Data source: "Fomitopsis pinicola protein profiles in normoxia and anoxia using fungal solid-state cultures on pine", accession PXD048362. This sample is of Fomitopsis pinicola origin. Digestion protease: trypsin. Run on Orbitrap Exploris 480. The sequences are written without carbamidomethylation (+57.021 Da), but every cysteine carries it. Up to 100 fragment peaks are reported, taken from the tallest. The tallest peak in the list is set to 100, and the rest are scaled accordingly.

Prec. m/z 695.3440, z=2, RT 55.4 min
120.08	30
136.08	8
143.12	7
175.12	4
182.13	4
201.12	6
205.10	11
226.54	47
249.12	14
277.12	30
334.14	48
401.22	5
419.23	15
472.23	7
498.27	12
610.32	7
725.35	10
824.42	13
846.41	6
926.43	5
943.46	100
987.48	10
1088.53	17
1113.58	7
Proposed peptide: FEGIPYANPPER - confident
Mods: none | Theoretical neutral mass: 1388.6725 Da | Error: +0.7 ppm | Matched intensity: 66% | Bonds covered: 7 of 11 | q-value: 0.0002 | Precursor neutral mass: 1388.673 Da | Stretches of unproven order: F1-E2, Y6-N8, P10-E11
What each peak is: 120.08 [immonium F], 136.08 [immonium Y], 175.12 [y1], 249.12 [a2], 277.12 [b2], 334.14 [b3], 401.22 [y3], 472.23 [y8^2], 498.27 [y4], 846.41 [y7], 926.43 [y8-NH3], 943.46 [y8], 1113.58 [y10]